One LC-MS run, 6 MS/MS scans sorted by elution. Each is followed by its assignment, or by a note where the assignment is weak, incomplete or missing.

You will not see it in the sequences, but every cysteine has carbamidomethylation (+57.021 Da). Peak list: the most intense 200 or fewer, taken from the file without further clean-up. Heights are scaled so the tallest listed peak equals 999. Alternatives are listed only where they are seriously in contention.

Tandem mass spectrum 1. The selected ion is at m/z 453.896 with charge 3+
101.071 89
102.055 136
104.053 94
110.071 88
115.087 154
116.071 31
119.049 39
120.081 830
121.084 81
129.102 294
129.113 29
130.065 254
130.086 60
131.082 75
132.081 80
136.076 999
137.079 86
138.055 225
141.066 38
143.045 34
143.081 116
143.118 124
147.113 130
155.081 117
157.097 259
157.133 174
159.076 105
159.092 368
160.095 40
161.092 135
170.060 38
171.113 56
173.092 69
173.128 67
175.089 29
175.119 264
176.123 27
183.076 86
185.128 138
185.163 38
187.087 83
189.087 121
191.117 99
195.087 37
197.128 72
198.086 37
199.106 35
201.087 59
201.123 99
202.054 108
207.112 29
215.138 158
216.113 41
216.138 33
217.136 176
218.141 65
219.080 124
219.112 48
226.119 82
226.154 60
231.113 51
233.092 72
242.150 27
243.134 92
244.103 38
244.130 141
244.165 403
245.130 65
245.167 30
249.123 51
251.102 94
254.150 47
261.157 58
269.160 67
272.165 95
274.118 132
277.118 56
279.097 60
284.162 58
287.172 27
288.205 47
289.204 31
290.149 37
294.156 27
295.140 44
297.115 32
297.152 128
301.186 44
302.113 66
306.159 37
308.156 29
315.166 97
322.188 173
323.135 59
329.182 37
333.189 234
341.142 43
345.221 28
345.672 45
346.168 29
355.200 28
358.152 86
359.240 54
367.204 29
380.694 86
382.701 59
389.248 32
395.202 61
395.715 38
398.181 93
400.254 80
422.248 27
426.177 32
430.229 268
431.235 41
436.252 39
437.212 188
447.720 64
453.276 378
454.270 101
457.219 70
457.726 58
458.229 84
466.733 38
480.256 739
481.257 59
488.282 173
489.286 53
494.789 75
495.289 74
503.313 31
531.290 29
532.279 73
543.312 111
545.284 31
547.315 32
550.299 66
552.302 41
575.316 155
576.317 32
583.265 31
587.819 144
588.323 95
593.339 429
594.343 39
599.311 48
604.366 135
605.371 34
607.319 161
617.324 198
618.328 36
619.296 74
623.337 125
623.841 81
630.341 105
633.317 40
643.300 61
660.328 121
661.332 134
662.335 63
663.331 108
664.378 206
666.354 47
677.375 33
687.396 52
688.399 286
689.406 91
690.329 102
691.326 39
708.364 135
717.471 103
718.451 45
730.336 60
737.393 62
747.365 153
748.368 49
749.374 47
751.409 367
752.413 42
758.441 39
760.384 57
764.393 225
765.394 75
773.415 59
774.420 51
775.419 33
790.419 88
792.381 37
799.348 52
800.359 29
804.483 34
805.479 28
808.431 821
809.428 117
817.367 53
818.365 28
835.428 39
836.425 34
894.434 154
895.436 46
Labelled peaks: 102.055 [imm E], 110.071 [imm H], 129.102 [y1-H2O], 130.086 [y1-NH3], 136.076 [imm Y], 137.079 [imm Y isotope], 147.113 [y1], 159.092 [imm W], 160.095 [imm W isotope], 226.154 [y2-H2O], 244.165 [y2], 245.167 [y2 isotope], 272.165 [y5²⁺], 355.200 [y3-H2O], 358.152 [b3], 430.229 [y4], 431.235 [y4 isotope], 457.219 [b4], 543.312 [y5], 630.341 [y6], 643.300 [b5], 730.336 [b6], 799.348 [b7-H2O], 817.367 [b7], 818.365 [b7 isotope]
Suggested sequence: YGHVWSSLGEPK (fairly high, 95%)
Another precursor seems to contribute: VGSAIFGTR (2+), giving 157.097 [b2], 175.119 [y1], 244.130 [b3], 315.166 [b4], 333.189 [y3], 480.256 [y4], 575.316 [b6], 593.339 [y5], 664.378 [y6], 751.409 [y7], 808.431 [y8]

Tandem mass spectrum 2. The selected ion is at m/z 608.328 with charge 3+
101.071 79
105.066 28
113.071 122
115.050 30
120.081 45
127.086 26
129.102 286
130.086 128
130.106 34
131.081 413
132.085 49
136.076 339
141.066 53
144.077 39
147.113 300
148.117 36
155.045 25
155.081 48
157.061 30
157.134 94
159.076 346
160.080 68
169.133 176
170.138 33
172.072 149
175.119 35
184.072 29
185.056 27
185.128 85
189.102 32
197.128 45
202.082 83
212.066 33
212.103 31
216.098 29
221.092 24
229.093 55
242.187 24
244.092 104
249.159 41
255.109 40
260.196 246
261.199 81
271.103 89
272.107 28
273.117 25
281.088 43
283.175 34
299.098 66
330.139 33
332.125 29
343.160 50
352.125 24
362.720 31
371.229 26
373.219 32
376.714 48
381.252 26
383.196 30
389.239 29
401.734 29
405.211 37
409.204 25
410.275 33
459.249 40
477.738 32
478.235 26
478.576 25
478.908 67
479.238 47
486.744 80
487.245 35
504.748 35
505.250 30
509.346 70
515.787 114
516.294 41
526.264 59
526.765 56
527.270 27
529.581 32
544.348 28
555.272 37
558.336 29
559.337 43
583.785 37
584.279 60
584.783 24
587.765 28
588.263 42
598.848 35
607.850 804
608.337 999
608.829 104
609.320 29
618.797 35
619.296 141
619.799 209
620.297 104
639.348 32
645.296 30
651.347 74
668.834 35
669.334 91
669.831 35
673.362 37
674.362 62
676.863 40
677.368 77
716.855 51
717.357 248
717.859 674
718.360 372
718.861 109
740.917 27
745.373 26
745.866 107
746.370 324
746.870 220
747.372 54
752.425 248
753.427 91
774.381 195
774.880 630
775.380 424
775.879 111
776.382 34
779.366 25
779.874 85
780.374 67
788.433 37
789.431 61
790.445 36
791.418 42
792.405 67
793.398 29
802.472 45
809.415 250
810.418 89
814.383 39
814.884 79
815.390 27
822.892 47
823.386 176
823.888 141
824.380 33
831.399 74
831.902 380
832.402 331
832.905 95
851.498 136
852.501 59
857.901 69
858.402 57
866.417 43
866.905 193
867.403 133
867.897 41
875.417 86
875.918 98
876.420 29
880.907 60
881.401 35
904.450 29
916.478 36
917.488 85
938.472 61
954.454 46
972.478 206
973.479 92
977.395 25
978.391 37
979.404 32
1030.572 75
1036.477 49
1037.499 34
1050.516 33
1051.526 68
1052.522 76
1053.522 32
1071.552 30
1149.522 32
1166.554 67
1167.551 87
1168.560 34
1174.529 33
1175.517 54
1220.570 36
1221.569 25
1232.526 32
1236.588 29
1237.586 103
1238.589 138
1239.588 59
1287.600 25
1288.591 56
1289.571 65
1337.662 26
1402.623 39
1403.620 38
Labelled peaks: none made
Suggested sequence: none found
Part of the spectrum fits: ASNGGPVADFDRNEELK (3+), giving 147.113 [y1], 159.076 [b2], 260.196 [y2], 273.117 [b3], 330.139 [b4], 389.239 [y3], 1050.516 [y8], 1236.588 [y10]

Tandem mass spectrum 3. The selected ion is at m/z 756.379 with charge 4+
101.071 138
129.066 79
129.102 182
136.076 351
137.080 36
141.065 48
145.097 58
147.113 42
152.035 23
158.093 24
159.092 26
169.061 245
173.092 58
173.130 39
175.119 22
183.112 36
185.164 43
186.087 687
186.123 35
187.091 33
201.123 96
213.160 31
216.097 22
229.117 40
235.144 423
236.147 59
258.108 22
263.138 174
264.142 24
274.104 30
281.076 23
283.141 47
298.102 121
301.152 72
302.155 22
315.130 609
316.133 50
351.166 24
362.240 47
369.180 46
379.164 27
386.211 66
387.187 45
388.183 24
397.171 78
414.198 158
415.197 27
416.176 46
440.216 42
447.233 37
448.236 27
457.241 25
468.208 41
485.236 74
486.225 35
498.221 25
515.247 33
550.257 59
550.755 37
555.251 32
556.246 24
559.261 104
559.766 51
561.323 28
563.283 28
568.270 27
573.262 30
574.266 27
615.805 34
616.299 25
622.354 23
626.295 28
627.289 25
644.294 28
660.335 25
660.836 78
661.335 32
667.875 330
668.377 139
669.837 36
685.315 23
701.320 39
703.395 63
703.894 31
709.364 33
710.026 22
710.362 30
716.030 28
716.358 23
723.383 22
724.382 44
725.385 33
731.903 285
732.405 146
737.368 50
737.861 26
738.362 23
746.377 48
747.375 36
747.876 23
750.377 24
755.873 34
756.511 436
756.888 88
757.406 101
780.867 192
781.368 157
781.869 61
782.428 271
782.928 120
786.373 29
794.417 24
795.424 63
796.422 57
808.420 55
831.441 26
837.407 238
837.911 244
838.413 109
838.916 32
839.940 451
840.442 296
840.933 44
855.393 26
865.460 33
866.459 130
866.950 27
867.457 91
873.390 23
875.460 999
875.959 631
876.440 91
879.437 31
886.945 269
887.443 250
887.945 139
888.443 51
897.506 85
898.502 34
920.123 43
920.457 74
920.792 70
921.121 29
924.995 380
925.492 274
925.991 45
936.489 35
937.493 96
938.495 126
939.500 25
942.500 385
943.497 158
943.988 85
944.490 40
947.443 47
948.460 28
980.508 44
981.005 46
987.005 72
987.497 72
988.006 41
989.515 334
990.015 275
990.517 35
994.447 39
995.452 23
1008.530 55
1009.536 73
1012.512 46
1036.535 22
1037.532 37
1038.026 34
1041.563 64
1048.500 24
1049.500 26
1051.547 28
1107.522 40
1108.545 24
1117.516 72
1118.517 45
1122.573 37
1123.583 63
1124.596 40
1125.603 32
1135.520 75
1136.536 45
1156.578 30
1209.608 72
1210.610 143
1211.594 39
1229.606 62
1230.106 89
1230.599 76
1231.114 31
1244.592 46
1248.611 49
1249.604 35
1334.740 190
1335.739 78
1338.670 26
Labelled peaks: none made
Suggested sequence: unidentified
Part of the spectrum fits: TAQSNAAAAYLNWK (2+), giving 147.113 [y1], 173.092 [b2], 301.152 [b3], 388.183 [b4], 447.233 [y3], 573.262 [b6], 723.383 [y5], 786.373 [b9], 794.417 [y6], 865.460 [y7], 936.489 [y8]

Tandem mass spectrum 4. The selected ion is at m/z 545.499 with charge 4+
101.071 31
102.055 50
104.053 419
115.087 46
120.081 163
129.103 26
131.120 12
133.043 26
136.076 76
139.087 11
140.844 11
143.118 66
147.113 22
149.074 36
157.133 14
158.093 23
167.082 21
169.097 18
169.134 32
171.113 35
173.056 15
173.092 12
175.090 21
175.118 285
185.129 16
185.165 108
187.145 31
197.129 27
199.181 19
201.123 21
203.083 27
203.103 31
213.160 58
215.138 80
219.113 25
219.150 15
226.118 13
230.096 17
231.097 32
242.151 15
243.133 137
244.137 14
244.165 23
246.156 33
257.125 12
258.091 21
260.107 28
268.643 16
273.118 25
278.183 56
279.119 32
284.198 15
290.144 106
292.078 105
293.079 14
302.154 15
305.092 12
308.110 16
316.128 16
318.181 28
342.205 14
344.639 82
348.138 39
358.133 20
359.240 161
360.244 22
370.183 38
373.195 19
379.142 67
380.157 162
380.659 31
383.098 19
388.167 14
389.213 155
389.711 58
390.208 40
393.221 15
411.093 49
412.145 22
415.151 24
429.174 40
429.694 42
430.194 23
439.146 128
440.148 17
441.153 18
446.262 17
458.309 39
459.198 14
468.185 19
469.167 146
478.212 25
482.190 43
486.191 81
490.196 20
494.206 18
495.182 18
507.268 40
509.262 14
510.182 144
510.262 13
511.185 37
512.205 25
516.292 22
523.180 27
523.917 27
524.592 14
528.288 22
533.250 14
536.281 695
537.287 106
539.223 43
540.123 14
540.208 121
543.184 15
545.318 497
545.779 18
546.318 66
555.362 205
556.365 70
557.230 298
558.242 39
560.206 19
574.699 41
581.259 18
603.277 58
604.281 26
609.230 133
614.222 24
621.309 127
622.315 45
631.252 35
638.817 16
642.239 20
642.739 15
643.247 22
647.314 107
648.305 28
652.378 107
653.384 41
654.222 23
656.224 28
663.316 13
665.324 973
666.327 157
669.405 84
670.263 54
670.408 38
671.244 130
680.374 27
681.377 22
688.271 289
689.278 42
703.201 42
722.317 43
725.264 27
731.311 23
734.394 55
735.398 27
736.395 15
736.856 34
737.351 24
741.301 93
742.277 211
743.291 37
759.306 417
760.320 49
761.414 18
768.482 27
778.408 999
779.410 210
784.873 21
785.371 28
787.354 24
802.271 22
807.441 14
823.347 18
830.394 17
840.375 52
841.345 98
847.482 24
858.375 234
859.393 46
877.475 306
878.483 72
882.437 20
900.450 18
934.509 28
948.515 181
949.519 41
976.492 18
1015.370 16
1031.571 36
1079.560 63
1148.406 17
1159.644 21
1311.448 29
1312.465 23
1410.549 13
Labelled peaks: none made
Suggested sequence: none found
Part of the spectrum fits: QGDNAAMAVIEFVDR (3+), giving 175.118 [y1], 290.144 [y2], 389.213 [y3], 486.191 [b5], 536.281 [y4], 557.230 [b6], 665.324 [y5], 688.271 [b7], 759.306 [b8], 778.408 [y6], 858.375 [b9], 877.475 [y7], 948.515 [y8], 1079.560 [y9]

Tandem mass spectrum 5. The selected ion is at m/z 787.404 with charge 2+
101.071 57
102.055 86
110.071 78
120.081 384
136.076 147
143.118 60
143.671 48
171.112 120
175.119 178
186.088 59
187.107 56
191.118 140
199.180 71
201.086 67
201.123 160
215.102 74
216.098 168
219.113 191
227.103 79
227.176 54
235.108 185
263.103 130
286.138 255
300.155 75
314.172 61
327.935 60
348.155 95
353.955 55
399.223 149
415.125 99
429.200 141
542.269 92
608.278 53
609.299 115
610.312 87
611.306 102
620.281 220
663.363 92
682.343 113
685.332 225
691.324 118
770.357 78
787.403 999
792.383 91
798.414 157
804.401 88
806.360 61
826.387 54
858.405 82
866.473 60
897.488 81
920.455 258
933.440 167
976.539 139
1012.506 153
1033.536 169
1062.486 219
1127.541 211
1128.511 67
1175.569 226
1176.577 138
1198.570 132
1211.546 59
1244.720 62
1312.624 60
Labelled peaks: 102.055 [imm E], 175.119 [y1], 201.123 [a2], 286.138 [b3], 314.172 [internal ELA], 399.223 [b4], 620.281 [y6], 691.324 [y7], 804.401 [y8], 933.440 [y9], 1062.486 [y10], 1175.569 [y11], 1176.577 [y11 isotope]
Suggested sequence: DIGILEELAGAAMDR (low, 60%); alternatively DLGILEELAGAAMDR (very low, 30%)
I/L variants: identical fragment masses.
Another precursor seems to contribute: DFNADDVIFSFER (2+), giving 263.103 [b2], 685.332 [y5], 798.414 [y6], 1012.506 [y8], 1127.541 [y9], 1198.570 [y10]

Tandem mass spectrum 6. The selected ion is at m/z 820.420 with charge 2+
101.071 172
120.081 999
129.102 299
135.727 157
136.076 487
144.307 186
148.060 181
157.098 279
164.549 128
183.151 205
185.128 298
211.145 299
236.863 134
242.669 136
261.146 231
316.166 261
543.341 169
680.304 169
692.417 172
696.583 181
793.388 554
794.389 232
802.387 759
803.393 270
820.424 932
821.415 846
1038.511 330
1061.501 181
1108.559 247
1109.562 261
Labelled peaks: 101.071 [imm Q], 120.081 [imm F], 148.060 [y1], 261.146 [y2], 316.166 [internal PAF], 680.304 [b5], 793.388 [b6], 794.389 [b6 isotope], 820.424 [precursor²⁺], 1108.559 [b9], 1109.562 [b9 isotope]
Suggested sequence: FFEQQIPAFISAIE (fairly high, 90%)

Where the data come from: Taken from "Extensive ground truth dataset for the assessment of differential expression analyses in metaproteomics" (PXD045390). Digest: trypsin. The measurements used Orbitrap Exploris 480 as the mass spectrometer and HCD for fragmentation.